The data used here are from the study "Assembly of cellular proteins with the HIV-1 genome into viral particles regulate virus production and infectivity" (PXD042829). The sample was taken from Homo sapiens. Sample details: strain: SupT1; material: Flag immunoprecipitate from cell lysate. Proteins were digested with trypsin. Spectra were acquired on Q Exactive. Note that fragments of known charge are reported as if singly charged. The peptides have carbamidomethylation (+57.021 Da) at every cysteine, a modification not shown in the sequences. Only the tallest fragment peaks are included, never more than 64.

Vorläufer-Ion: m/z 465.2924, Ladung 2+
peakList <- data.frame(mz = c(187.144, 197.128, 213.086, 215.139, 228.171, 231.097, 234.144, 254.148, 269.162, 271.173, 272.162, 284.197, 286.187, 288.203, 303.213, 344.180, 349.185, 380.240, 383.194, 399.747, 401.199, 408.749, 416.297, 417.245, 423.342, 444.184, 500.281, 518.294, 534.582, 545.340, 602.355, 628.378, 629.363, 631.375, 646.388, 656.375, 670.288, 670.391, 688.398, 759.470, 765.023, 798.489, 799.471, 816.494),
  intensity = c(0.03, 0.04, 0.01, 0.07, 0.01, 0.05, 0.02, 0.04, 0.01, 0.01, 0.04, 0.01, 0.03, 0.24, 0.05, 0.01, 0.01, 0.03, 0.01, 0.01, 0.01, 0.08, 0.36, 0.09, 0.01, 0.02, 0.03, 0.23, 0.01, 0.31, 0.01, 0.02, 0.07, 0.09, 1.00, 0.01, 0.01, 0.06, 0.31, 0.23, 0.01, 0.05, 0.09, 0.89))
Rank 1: LGLTEIRK, 99%
Modified residues: none
Molecular formula: C41H76N12O12
Error: -0.3 ppm
Share of listed intensity explained: 75%
Protein match: U4/U6 small nuclear ribonucleoprotein Prp31 (PRPF31, Q8WWY3)
Position in protein: 366-373
Neutral mass: 928.570 Da
Residues the ladder does not order: R7-K8
Fragment ions: 187.144 [int(LT-CO)]; 197.128 [int(LT-H2O)]; 213.086 [int(TE-H2O)]; 215.139 [int(LT)]; 231.097 [int(TE)]; 254.148 [int(GLT-H2O)]; 272.162 [int(GLT)]; 284.197 [b3]; 286.187 [y2-NH3]; 303.213 [y2]; 344.180 [int(LTE)]; 380.240 [y6^2]; 399.747 [y7-H2O^2]; 408.749 [y7^2]; 416.297 [y3]; 500.281 [int(TEIR)]; 545.340 [y4]; 628.378 [y5-H2O]; 629.363 [y5-NH3]; 646.388 [y5]; 759.470 [y6]; 798.489 [y7-H2O]; 799.471 [y7-NH3]; 816.494 [y7]